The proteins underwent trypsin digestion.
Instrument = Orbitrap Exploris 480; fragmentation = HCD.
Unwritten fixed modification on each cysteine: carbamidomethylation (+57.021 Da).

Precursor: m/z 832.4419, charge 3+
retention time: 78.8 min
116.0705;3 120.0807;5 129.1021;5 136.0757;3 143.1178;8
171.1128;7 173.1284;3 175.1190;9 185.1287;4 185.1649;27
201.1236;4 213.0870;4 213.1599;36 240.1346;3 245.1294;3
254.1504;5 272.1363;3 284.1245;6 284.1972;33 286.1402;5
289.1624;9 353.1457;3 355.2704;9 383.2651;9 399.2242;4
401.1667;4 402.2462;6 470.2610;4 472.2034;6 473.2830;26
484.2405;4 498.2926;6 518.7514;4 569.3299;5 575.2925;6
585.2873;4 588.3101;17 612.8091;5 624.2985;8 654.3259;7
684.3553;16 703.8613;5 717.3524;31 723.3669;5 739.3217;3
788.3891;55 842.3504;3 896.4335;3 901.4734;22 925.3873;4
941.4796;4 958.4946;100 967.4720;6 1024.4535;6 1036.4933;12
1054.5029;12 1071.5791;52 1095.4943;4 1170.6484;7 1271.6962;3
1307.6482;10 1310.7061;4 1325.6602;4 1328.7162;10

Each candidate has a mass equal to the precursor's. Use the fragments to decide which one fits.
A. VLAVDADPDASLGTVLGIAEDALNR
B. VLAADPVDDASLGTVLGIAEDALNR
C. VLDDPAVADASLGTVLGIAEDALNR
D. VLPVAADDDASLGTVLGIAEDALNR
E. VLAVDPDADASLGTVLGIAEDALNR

Answer: A
Matched fragment ions of the b and y series: 23 for A, 20 for B, 18 for C, 18 for D and 21 for E.

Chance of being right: 0.99
Fragment ions: y9 at 958.4946, y7 at 788.3891, y10 at 1071.5791, b2 at 213.1599, b3 at 284.1972, y6 at 717.3524, a2 at 185.1649, y4 at 473.2830, y8 at 901.4734, y5 at 588.3101, b7 at 684.3553, b11-H2O at 1036.4933, b11 at 1054.5029, y13 at 1328.7162, b14-H2O at 1307.6482, y1 at 175.1190, b4 at 383.2651, a4 at 355.2704, y2 at 289.1624, AV-CO internal at 143.1178, y11 at 1170.6484, AV internal at 171.1128, b10 at 967.4720, b5 at 498.2926, y3 at 402.2462, ADP internal at 284.1245, AVD internal at 286.1402, b6 at 569.3299, VDAD internal at 401.1667, LA internal at 185.1287, y13-H2O at 1310.7061, LAVD internal at 399.2242, PDASL internal at 484.2405, SL internal at 201.1236, DP internal at 213.0870, b14 at 1325.6602, SL-CO internal at 173.1284, y2-NH3 at 272.1363, y12 at 1271.6962, b9 at 896.4335